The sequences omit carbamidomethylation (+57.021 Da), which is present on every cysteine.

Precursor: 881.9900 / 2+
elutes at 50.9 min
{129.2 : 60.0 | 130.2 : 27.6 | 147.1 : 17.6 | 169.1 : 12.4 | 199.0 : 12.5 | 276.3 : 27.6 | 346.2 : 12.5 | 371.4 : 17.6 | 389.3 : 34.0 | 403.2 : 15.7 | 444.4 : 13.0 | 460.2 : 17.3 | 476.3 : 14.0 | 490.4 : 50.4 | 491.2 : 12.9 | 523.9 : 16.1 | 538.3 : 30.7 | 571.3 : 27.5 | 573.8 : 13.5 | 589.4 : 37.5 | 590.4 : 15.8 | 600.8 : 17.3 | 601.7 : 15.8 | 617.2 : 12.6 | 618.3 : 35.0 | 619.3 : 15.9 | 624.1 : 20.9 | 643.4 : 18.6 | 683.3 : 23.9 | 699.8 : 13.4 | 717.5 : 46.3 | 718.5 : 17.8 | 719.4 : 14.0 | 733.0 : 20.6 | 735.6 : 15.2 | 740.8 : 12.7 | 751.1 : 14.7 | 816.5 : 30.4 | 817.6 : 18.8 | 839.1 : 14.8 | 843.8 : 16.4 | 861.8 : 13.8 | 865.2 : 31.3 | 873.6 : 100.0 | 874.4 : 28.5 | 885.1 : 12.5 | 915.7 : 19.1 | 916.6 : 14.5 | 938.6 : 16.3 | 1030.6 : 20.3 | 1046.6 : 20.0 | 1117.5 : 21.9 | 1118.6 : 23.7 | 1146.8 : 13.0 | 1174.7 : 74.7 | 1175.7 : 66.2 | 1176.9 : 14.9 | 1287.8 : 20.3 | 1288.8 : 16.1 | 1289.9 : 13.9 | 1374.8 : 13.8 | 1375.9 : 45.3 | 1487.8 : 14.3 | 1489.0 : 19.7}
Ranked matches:
#1 KFISLGSDVVVQSGAGAK - 99%
Chemical formula: C78H131N21O25 | Theoretical neutral mass: 1761.9625 Da | Error: +1.7 ppm | Intensity explained: 54% | Backbone bonds with an ion: 15 of 17 | Observed mass: 1761.965 Da
Assignments:
{129.2 : 60.0 (y1-H2O) | 130.2 : 27.6 (?) | 147.1 : 17.6 (y1) | 169.1 : 12.4 (?) | 199.0 : 12.5 (?) | 276.3 : 27.6 (b2) | 346.2 : 12.5 (y4) | 371.4 : 17.6 (b3-H2O) | 389.3 : 34.0 (b3) | 403.2 : 15.7 (y5) | 444.4 : 13.0 (?) | 460.2 : 17.3 (?) | 476.3 : 14.0 (b4) | 490.4 : 50.4 (y6) | 491.2 : 12.9 (?) | 523.9 : 16.1 (b10++) | 538.3 : 30.7 (?) | 571.3 : 27.5 (b5-H2O) | 573.8 : 13.5 (?) | 589.4 : 37.5 (b5) | 590.4 : 15.8 (b5 iso1) | 600.8 : 17.3 (?) | 601.7 : 15.8 (?) | 617.2 : 12.6 (?) | 618.3 : 35.0 (y7) | 619.3 : 15.9 (y7 iso1) | 624.1 : 20.9 (?) | 643.4 : 18.6 (?) | 683.3 : 23.9 (?) | 699.8 : 13.4 (?) | 717.5 : 46.3 (y8) | 718.5 : 17.8 (y8 iso1) | 719.4 : 14.0 (?) | 733.0 : 20.6 (?) | 735.6 : 15.2 (?) | 740.8 : 12.7 (?) | 751.1 : 14.7 (?) | 816.5 : 30.4 (y9) | 817.6 : 18.8 (y9 iso1) | 839.1 : 14.8 (?) | 843.8 : 16.4 (?) | 861.8 : 13.8 (?) | 865.2 : 31.3 (?) | 873.6 : 100.0 (?) | 874.4 : 28.5 (?) | 885.1 : 12.5 (?) | 915.7 : 19.1 (y10) | 916.6 : 14.5 (?) | 938.6 : 16.3 (?) | 1030.6 : 20.3 (y11) | 1046.6 : 20.0 (b10) | 1117.5 : 21.9 (y12) | 1118.6 : 23.7 (?) | 1146.8 : 13.0 (?) | 1174.7 : 74.7 (y13) | 1175.7 : 66.2 (y13 iso1) | 1176.9 : 14.9 (?) | 1287.8 : 20.3 (y14) | 1288.8 : 16.1 (y14 iso1) | 1289.9 : 13.9 (?) | 1374.8 : 13.8 (y15) | 1375.9 : 45.3 (?) | 1487.8 : 14.3 (y16) | 1489.0 : 19.7 (b15)}

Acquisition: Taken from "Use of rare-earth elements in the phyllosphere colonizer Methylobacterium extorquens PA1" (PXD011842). Organism(s): Methylorubrum extorquens PA1. Digested with trypsin. Instrument: Orbitrap Fusion, HCD. Fragment tolerance: 0.5 m/z.